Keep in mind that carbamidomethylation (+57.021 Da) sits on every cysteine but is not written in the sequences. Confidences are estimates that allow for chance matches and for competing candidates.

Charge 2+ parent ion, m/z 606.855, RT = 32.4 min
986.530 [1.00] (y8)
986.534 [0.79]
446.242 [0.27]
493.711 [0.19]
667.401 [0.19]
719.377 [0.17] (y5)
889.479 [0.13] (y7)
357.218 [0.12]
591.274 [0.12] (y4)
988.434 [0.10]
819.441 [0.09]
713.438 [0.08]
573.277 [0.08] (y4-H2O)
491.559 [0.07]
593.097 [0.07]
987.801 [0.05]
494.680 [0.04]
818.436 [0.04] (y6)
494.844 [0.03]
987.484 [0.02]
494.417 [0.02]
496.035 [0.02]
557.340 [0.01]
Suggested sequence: LIPAVKEWEK
How sure: 99%
Other contenders: none
Modifications: none; Elemental formula: C58H93N13O15; Calculated mass: 1211.6914 Da; Intensity explained: 42%; Cleavages seen: 5 of 9; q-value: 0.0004; Source protein: ATP synthase subunit alpha (atpA, Q96550); Taxon: Chlamydomonas reinhardtii; Residues whose order the peaks leave open: E7-K10

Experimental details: Sample organism: Chlamydomonas reinhardtii. Sample conditions: material: purified mitochondria; extract: immunoprecipitation eluate. The protein sample was treated with trypsin for digestion. Instrument used: Q Exactive.